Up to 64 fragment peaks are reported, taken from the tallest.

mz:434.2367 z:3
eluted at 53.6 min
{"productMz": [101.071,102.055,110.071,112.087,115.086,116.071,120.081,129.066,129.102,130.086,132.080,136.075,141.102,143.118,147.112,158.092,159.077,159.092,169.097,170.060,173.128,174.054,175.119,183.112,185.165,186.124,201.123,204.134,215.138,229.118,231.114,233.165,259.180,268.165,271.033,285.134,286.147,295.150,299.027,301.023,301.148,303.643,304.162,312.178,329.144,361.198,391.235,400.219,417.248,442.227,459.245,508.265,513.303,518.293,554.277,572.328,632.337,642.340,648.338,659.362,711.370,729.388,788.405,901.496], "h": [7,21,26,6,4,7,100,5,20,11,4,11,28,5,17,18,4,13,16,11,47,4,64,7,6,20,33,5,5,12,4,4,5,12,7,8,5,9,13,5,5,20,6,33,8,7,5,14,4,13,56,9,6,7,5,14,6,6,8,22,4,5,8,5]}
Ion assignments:
175.119 y1 +R
312.178 y2 +H
459.245 y3 +F
572.328 y4 +L
659.362 y5 +S
788.405 y6 +E
901.496 y7 +L
400.219 b3 +VK(cam)D
513.303 b4 +L
642.340 b5 +E
158.092 y1-17
295.150 y2-17
268.165 b2-17
711.370 b6-18
173.128 int SL-28
183.112 int SL-18
201.123 int SL
229.118 int DL
285.134 int FH
102.055 imm E
110.071 imm H
112.087 imm R-17
120.081 imm F
Assignment: VK(cam)DLESLFHR, about even, 45% / (cam)-VKDLESLFHR, less likely, 30%
Neutral mass: 1299.688 Da

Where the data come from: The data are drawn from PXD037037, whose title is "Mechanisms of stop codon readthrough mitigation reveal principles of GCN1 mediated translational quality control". The study covers Caenorhabditis elegans and Homo sapiens. Protein digestion was performed with trypsin. How were the spectra acquired? On Q Exactive HF, using HCD.